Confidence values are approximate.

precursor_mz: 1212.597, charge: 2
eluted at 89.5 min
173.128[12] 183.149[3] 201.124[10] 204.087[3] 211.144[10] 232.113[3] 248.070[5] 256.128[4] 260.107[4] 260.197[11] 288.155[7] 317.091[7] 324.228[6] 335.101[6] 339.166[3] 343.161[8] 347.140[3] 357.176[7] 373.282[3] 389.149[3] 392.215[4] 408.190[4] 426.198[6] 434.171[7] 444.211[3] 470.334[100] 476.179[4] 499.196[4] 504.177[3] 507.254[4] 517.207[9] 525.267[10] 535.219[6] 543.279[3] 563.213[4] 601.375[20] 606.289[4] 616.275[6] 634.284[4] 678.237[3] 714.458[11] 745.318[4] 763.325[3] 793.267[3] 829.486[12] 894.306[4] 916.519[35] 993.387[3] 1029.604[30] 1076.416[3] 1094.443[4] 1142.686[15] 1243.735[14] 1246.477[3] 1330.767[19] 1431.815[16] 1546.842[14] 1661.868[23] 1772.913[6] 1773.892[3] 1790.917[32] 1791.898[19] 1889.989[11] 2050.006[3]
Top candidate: SISSC(+57.02)VEDDTSTLLSDLMPLIK (confident, 99%)
Molecular formula: C102H174N24O39S2
Theoretical neutral mass: 2423.1811 Da
Share of listed intensity explained: 84%
Cleavages seen: 19 of 21
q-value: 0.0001
Organism: Psylliodes chrysocephalus
Neutral mass: 2423.179 Da
Peak identities:
173.128 a2+
183.149 int(PL-CO)
201.124 b2+
211.144 int(PL)
232.113 int(C(+57.02)V-CO)
248.070 int(SC(+57.02))
260.107 int(C(+57.02)V)
260.197 y2+
288.155 b3+
317.091 int(SSC(+57.02)-H2O)
324.228 int(PLI)
335.101 int(SSC(+57.02))
347.140 int(SC(+57.02)V)
357.176 b4-H2O+
373.282 y3+
389.149 int(C(+57.02)VE)
434.171 int(SSC(+57.02)V)
470.334 y4+
476.179 int(SC(+57.02)VE)
504.177 int(C(+57.02)VED)
517.207 b5-H2O+
535.219 b5+
601.375 y5+
606.289 a6+
616.275 b6-H2O+
634.284 b6+
714.458 y6+
745.318 b7-H2O+
763.325 b7+
829.486 y7+
916.519 y8+
993.387 b9+
1029.604 y9+
1076.416 b10-H2O+
1142.686 y10+
1243.735 y11+
1330.767 y12+
1431.815 y13+
1546.842 y14+
1661.868 y15+
1772.913 y16-H2O+
1773.892 y16-NH3+
1790.917 y16+
1889.989 y17+
2050.006 y18+

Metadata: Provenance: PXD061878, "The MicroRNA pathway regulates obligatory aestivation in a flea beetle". Species: Psylliodes chrysocephalus. Experimental condition: material: whole body, adult females (pool of 4). Protein digestion was performed with trypsin. Measured on Q Exactive (HCD).